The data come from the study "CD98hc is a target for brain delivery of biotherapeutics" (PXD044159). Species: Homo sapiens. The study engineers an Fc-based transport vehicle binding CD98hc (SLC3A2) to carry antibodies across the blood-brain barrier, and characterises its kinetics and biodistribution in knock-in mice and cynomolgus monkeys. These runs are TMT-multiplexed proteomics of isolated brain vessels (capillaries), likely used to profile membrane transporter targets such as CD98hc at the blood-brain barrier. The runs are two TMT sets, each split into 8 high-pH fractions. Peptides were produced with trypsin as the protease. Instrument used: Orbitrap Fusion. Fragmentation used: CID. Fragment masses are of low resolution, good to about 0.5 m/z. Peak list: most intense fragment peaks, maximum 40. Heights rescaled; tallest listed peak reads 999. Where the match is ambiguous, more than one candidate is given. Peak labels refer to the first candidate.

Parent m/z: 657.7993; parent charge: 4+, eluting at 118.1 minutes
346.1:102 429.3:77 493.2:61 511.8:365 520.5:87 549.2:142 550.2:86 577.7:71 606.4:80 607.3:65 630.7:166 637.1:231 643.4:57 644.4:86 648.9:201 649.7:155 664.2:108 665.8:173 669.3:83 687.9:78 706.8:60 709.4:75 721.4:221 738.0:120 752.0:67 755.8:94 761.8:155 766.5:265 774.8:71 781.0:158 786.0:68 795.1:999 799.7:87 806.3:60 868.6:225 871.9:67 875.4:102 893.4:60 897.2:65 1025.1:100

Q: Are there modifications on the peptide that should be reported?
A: Yes. Reportable: a TMT 6/10/11-plex tag on the N-terminus.

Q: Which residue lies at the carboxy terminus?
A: Arginine, symbol R.

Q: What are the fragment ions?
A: 346.1 = y_4+, 493.2 = y_5+ +F, 550.2 = y_6+ +G, 664.2 = y_8+ +GG, 721.4 = y_9+ +G, 637.1 = y_15++, 665.8 = y_16++ +G, 709.4 = y_17++ +S, 738.0 = y_18++ +G, 766.5 = y_19++ +G, 795.1 = y_20++ +G, 868.6 = y_21++ +F, 806.3 = b_8+, 893.4 = b_9+ +S, 549.2 = b_11++ +FG, 577.7 = b_12++ +G, 752.0 = b_16++, 875.4 = b_9-H2O+, 669.3 = b_15-H2O++, 871.9 = b_20-H2O++

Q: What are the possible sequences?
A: [TMT6plex]-GGGFGGGSSFGGGSGFSGGGFGGGGFGGGR, probability 99%

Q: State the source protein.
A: Keratin, type II cytoskeletal 2 epidermal (KRT2, P35908), residues 93 to 122.

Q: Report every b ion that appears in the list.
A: b8, b9, b11, b12 and b16.

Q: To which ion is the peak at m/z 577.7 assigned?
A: Identity of m/z 577.7: b_12++ - the first 12 residues (GGGFGGGSSFGG), charge 2+.

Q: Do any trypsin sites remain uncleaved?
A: No missed cleavages.